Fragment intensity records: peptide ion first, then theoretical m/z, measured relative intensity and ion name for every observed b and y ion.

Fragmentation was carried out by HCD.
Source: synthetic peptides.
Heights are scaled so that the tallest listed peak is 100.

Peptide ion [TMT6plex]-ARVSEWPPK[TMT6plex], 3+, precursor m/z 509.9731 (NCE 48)
```
(229.158 21) = b2++;
(237.168 10) = y2++;
(278.692 1) = b3++;
(285.694 8) = y3++;
(301.207 10) = b1;
(322.208 10) = b4++;
(376.276 74) = y1;
(386.729 35) = b5++;
(457.308 8) = b2;
(473.328 100) = y2;
(479.769 4) = b6++;
(528.295 5) = b7++;
(570.381 18) = y3;
(643.409 4) = b4;
(772.451 23) = b5;
(958.531 3) = b6
```

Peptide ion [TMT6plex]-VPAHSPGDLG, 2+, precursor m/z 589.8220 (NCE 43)
```
(189.123 6) = y2;
(304.150 1) = y3;
(329.239 100) = b1;
(361.213 34) = b5++;
(409.740 5) = b6++;
(426.291 12) = b2;
(438.250 3) = b7++;
(458.225 17) = y5;
(495.764 9) = b8++;
(497.328 99) = b3;
(545.257 2) = y6;
(634.387 21) = b4;
(721.419 9) = b5
```

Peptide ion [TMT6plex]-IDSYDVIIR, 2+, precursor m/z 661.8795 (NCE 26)
```
(175.119 33) = y1;
(288.203 9) = y2;
(343.254 13) = b1;
(458.281 31) = b2;
(500.355 100) = y4;
(823.404 97) = b5;
(865.478 28) = y7;
(922.472 16) = b6;
(980.505 13) = y8;
(1035.556 30) = b7;
(1148.640 22) = b8
```

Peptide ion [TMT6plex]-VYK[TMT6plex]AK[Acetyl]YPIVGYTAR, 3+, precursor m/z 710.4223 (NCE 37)
```
(175.119 41) = y1;
(246.156 7) = y2;
(329.239 32) = b1;
(347.204 4) = y3;
(425.284 15) = b3++;
(438.751 2) = y8++;
(460.802 14) = b4++;
(492.302 11) = b2;
(510.267 3) = y4;
(545.855 100) = b5++;
(567.289 21) = y5;
(627.387 91) = b6++;
(666.357 23) = y6;
(675.913 9) = b7++;
(732.455 22) = b8++;
(779.441 7) = y7;
(781.989 10) = b9++;
(810.500 11) = b10++;
(819.482 7) = y12++;
(849.560 4) = b3;
(876.494 59) = y8;
(892.032 2) = b11++;
(901.014 14) = y13++;
(920.597 4) = b4;
(942.555 1) = b12++;
(978.074 3) = b13++;
(1039.557 19) = y9;
(1090.703 7) = b5;
(1209.663 7) = y10;
(1253.766 3) = b6;
(1280.700 8) = y11
```

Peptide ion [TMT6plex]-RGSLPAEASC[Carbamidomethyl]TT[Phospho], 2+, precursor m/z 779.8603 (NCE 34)
```
(301.080 36) = y2;
(386.271 9) = b1;
(406.253 12) = b6++;
(443.293 4) = b2;
(461.110 12) = y3;
(470.774 99) = b7++;
(506.293 72) = b8++;
(530.325 14) = b3;
(548.142 7) = y4;
(549.809 71) = b9++;
(619.179 3) = y5;
(629.824 100) = b10++;
(643.409 58) = b4;
(680.348 69) = b11++;
(811.499 16) = b6;
(916.312 7) = y8;
(940.541 49) = b7;
(1011.578 26) = b8;
(1098.610 29) = b9;
(1258.641 11) = b10
```

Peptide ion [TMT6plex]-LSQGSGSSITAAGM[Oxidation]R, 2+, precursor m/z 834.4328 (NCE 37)
```
(175.119 59) = y1;
(343.254 100) = b1;
(379.176 2) = y3;
(430.286 51) = b2;
(450.213 5) = y4;
(521.250 2) = y5;
(558.345 34) = b3;
(615.366 22) = b4;
(622.298 5) = y6;
(702.398 23) = b5;
(735.382 2) = y7;
(759.420 23) = b6;
(822.414 2) = y8;
(846.452 32) = b7;
(933.484 45) = b8;
(966.467 2) = y10;
(1110.521 7) = y12;
(1147.616 27) = b10;
(1218.653 23) = b11;
(1289.690 23) = b12;
(1325.611 10) = y14;
(1346.711 14) = b13;
(1493.747 5) = b14
```

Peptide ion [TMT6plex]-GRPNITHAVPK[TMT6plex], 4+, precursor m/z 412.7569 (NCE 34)
```
(237.168 25) = y2++;
(327.698 1) = b4++;
(335.865 26) = b7+++;
(359.544 3) = b8+++;
(376.276 29) = y1;
(384.240 3) = b5++;
(434.764 39) = b6++;
(443.293 1) = b2;
(473.328 100) = y2;
(503.293 96) = b7++;
(538.812 34) = b8++;
(572.397 2) = y3;
(588.346 2) = b9++;
(868.520 4) = b6
```

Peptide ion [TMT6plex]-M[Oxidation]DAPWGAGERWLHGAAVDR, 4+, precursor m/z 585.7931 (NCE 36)
```
(175.119 32) = y1;
(290.146 2) = y2;
(363.188 11) = y7++;
(377.206 3) = b1;
(389.214 3) = y3;
(460.251 10) = y4;
(479.916 1) = y13+++;
(492.233 40) = b2;
(498.924 5) = y14+++;
(531.289 9) = y5;
(563.270 61) = b3;
(584.954 1) = b13+++;
(588.310 46) = y6;
(590.820 5) = y10++;
(593.301 7) = y16+++;
(603.961 2) = b14+++;
(627.640 1) = b15+++;
(655.342 3) = y11++;
(658.816 6) = b10++;
(660.322 3) = b4;
(683.852 21) = y12++;
(684.342 15) = b17+++;
(719.371 20) = y13++;
(725.369 11) = y7;
(747.882 100) = y14++;
(751.856 7) = b11++;
(808.398 17) = b12++;
(838.453 3) = y8;
(840.921 40) = y15++;
(846.402 2) = b5;
(889.448 14) = y16++;
(903.423 2) = b6;
(1024.532 4) = y9
```

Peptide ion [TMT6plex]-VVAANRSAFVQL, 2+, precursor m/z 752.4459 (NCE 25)
```
(260.160 13) = y2;
(329.239 38) = b1;
(359.229 5) = y3;
(420.766 7) = b6++;
(428.307 21) = b2;
(499.344 10) = b3;
(573.335 11) = b9++;
(622.869 29) = b10++;
(686.899 100) = b11++;
(1005.548 5) = y9;
(1076.585 14) = y10;
(1145.663 7) = b9;
(1175.653 32) = y11;
(1244.731 11) = b10
```

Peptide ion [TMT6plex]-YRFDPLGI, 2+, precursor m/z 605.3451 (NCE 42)
```
(132.102 2) = y1;
(189.123 3) = y2;
(393.234 3) = b1;
(399.260 2) = y4;
(406.219 100) = b4++;
(454.745 5) = b5++;
(511.287 2) = b6++;
(539.798 1) = b7++;
(811.430 4) = b4
```

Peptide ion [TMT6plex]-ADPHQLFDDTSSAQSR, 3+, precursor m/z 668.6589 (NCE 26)
```
(175.119 4) = y1;
(325.677 3) = b4++;
(389.706 15) = b5++;
(390.210 3) = y3;
(416.234 75) = b2;
(446.248 11) = b6++;
(513.287 1) = b3;
(519.782 4) = b7++;
(577.296 4) = b8++;
(634.809 5) = b9++;
(635.311 5) = y6;
(650.346 6) = b4;
(677.815 2) = y12++;
(685.333 2) = b10++;
(736.358 4) = y7;
(746.345 4) = y13++;
(794.871 100) = y14++;
(851.385 5) = y8;
(966.412 10) = y9;
(1113.481 13) = y10;
(1226.565 7) = y11;
(1354.623 4) = y12
```

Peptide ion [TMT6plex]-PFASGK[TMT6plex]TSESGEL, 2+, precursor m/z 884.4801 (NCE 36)
```
(327.223 7) = b1;
(474.291 70) = b2;
(523.824 42) = b6++;
(545.328 61) = b3;
(574.347 33) = b7++;
(617.863 30) = b8++;
(632.361 33) = b4;
(682.385 77) = b9++;
(689.382 14) = b5;
(725.901 38) = b10++;
(754.411 36) = b11++;
(818.933 100) = b12++;
(1046.640 8) = b6;
(1079.578 15) = y8;
(1136.600 26) = y9;
(1223.632 38) = y10;
(1294.669 31) = y11;
(1441.737 14) = y12
```

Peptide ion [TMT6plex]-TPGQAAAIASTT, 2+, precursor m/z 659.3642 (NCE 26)
```
(120.066 3) = y1;
(221.113 11) = y2;
(308.145 3) = y3;
(331.218 4) = b1;
(379.182 2) = y4;
(492.266 3) = y5;
(613.351 3) = b4;
(684.388 9) = b5;
(755.425 20) = b6;
(826.462 100) = b7;
(939.546 42) = b8;
(1010.583 46) = b9;
(1097.615 21) = b10
```

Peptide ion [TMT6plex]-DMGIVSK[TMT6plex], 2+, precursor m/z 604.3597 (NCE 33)
```
(345.197 100) = b1;
(376.276 38) = y1;
(463.308 79) = y2;
(476.238 38) = b2;
(533.259 46) = b3;
(562.376 81) = y3;
(646.343 74) = b4;
(675.460 16) = y4;
(732.482 47) = y5;
(745.412 48) = b5;
(832.444 14) = b6;
(863.522 41) = y6
```